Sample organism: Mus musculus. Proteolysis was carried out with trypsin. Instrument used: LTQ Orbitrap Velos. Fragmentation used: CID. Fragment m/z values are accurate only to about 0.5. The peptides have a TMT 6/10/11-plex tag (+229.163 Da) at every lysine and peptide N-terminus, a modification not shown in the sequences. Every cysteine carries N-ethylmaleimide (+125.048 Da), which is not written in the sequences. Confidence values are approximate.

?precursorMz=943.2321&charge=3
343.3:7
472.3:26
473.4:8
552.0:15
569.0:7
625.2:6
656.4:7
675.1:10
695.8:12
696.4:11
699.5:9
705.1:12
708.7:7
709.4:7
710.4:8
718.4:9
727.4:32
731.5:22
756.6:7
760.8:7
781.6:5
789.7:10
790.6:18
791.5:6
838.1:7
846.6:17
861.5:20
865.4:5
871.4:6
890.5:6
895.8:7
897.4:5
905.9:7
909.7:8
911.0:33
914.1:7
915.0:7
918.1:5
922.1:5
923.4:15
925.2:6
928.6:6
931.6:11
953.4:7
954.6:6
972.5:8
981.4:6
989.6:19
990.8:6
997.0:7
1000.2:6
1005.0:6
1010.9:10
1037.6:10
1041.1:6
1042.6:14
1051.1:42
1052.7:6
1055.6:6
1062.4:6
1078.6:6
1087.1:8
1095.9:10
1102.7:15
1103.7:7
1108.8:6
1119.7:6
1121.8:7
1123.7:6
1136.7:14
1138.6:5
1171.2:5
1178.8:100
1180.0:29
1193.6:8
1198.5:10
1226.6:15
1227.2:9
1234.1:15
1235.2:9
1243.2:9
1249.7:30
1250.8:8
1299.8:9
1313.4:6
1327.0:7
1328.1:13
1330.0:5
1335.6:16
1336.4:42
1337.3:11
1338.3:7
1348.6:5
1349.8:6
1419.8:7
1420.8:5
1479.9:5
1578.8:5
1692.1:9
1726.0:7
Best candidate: LEPSAPVNVGNTAVFLQAGKK
How sure: very strong, 99%
Could also be: none found
PTMs: only the fixed ones
Calculated monoisotopic mass: 2826.6576 Da
Precursor error: +6.0 ppm
Explained intensity: 52%
Cleavages seen: 16 of 20
Protein match: MICAL-like protein 2 (Micall2, Q3TN34)
Protein positions: 634-654
Neutral mass: 2826.674 Da
Order not fixed by the main ion series: P3-S4, P6-V7, N11-T12, G19-K20
Peaks accounted for: 790.6: y3 +GKK; 861.5: y4 +A; 989.6: y5 +Q; 1102.7: y6 +L; 552.0: y6++; 1249.7: y7 +F; 675.1: y8++ +V; 1419.8: y9 +A; 1692.1: y12 +GNT; 846.6: y12++; 1051.1: y16++; 1178.8: y19++ +PSA; 1243.2: y20++ +E; 343.3: b1 +L; 472.3: b2 +E; 656.4: b4 +PS; 727.4: b5 +A; 923.4: b7 +PV; 1037.6: b8 +N; 1136.7: b9 +V; 1193.6: b10 +G; 705.1: b12++ +NT; 1479.9: b13 +A; 1578.8: b14 +V; 1726.0: b15 +F; 1226.6: b20++; 709.4: b5-H2O; 731.5: b13-H2O++; 911.0: b16-H2O++; 710.4: y9++ or b5-NH3; 473.4: b2 isotope; 791.5: y3 isotope; 990.8: y5 isotope; 1103.7: y6 isotope; 1250.8: y7 isotope; 1420.8: y9 isotope